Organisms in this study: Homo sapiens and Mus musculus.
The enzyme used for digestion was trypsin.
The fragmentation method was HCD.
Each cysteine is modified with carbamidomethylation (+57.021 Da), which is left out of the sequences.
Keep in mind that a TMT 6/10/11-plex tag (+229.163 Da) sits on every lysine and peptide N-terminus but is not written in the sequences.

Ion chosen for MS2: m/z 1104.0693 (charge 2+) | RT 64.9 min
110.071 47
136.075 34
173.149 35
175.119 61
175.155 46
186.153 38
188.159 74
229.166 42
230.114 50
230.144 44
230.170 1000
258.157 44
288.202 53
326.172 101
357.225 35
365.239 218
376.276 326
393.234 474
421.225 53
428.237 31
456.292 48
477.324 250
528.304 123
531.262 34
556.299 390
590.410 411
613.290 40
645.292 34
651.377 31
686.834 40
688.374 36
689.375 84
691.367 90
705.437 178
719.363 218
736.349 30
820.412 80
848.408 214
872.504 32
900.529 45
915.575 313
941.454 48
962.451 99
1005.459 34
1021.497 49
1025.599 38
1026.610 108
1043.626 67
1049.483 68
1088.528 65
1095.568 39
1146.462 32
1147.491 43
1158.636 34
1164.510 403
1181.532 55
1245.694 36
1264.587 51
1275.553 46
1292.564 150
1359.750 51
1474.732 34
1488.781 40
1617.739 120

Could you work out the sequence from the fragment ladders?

The precursor appears at m/z 1104.0693 with charge 2+; its neutral mass is 2206.124 Da.

With water plus a proton (19.018) as the starting point, the y ladder from the C-terminus reads:
y1 376.276: +357.258 = K(+229.16)
y2 477.324: +101.048 = T
y3 590.410: +113.086 = L/I
y4 705.437: +115.027 = D
y6 915.575: +210.138 = a gap that could be L/I + P
y7 1043.626: +128.051 = Q
y9 1245.694: +202.068 = a gap that could be A + M, or D + S
y10 1359.750: +114.056 = N
y11 1488.781: +129.031 = E
Last y -> MH+ (whole peptide): 718.35 = residues not identified by this step

b series, N-terminal residue first, counted from a proton (1.007):
b1 393.234: +392.227 = Y with the terminal +229.16
b2 556.299: +163.065 = Y
b3 719.363: +163.064 = Y
b4 848.408: +129.045 = E
b5 962.451: +114.043 = N
b6 1049.483: +87.032 = S
b7 1164.510: +115.027 = D
b8 1292.564: +128.054 = Q
b ion 1617.739: +325.175 = residues not identified by this step
MH+ minus water minus the last b ion: 571.38 = residues not identified by this step

Putting the steps together: YYYENSDQ[210.138]DLTK. This is not a full sequence. Leu and Ile weigh the same, so both are written L.

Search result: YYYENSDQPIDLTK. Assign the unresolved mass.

PI weighs 210.137, for the gap of 210.138.
Peptide mass: 2206.120 Da (calculated).

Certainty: high, 99%
Annotated peaks:
y1: 376.276
y2: 477.324
y3: 590.410
y4: 705.437
y6: 915.575
y7: 1043.626
y9: 1245.694
y10: 1359.750
y11: 1488.781
b1: 393.234
b2: 556.299
b3: 719.363
b4: 848.408
b5: 962.451
b6: 1049.483
b7: 1164.510
b8: 1292.564
b11: 1617.739
y7-NH3: 1026.610
b7-NH3: 1147.491
b8-NH3: 1275.553
a1: 365.239
a2: 528.304
a3: 691.367
a4: 820.412
parent-NH3++: 1095.568
int PID: 326.172
immonium Y: 136.075
tag ion: 230.170